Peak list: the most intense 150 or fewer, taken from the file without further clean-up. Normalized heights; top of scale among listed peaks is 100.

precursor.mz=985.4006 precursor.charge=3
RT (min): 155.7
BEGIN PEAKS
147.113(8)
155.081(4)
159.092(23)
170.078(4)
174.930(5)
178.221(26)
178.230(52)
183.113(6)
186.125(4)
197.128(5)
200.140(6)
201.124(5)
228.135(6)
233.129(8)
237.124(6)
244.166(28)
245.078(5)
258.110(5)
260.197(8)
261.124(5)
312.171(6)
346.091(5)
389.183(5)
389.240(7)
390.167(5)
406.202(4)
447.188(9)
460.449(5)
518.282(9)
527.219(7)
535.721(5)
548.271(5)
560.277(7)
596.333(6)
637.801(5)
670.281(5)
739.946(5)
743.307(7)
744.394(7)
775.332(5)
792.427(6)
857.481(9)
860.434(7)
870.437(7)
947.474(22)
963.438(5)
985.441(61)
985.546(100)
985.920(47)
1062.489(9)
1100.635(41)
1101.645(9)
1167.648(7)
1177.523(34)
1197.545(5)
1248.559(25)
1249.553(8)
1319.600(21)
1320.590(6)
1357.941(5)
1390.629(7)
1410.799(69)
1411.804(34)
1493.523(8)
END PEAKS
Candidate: YTFDFSEEEDDDAAAADDSNDLEELK [high]
Mods: none; Mass error: +0.5 ppm; Backbone bonds with an ion: 13 of 25; Protein match: DNA topoisomerase 2-beta (Top2b, Q64511); Residues: 1358-1383; Precursor neutral mass: 2953.180 Da; Residues the ladder does not order: Y1-D4, F5-D12, N20-L22
Identified fragments:
147.113 y1
237.124 a2
258.110 int DAA
260.197 y2
346.091 int DDD
389.240 y3
518.282 y4
527.219 b4
743.307 b6-H2O
860.434 y7
947.474 y8
1062.489 y9
1177.523 y10
1248.559 y11
1249.553 y11 M+1
1319.600 y12
1390.629 y13
1493.523 b12

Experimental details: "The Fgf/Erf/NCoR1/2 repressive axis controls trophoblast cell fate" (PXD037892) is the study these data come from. organism=Mus musculus. Anti-FLAG M2 co-immunoprecipitation from nuclear extracts of Tbl1x-3xFlag trophoblast stem cells; on-bead trypsin/LysC digestion; nano RSLC coupled to Orbitrap Fusion Lumos or Q Exactive HF. Sample conditions: strain: TSGFP trophoblast stem cell line; material: trophoblast stem cells; genotype: Tbl1x-3xFlag overexpression; treatment: PD0325901; dose: 3 µM; extract: anti-FLAG co-immunoprecipitation of nuclear extract, on-bead digest; method: Orbitrap Fusion Lumos. Proteins were cut into peptides with trypsin. Ions fragmented via HCD.